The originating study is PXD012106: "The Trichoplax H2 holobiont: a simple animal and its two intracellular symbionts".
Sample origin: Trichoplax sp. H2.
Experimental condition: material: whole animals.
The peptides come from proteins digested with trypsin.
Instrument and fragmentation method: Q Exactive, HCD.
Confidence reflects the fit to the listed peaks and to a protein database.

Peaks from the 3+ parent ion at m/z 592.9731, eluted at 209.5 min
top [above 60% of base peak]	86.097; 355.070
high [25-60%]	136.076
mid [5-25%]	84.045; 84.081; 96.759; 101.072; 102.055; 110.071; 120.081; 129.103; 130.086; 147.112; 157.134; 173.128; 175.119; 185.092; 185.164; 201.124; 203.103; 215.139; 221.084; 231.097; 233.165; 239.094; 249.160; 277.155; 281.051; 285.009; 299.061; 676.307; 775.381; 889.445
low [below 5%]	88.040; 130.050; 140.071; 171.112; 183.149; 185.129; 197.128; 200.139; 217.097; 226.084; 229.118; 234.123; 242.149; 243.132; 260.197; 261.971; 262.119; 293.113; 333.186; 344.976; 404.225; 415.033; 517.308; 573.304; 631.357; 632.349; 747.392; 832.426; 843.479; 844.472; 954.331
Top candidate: HFDYLVIGGGSGGLASAR
Estimated confidence: 0.99
Competing matches: none close
PTMs: none
Chemical formula: C79H121N23O24
Theoretical neutral mass: 1775.8955 Da
Mass error: +1.1 ppm
Backbone bonds with an ion: 9 of 17
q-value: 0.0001
Peak assignments: y1 175.119, y3 333.186, y4 404.225, y5 517.308, y7 631.357, y10 832.426, y11 889.445, b5 676.307, b6 775.381, int(GLA) 242.149, imm L/I 86.097, imm D 88.040, imm H 110.071, imm F 120.081, imm Y 136.076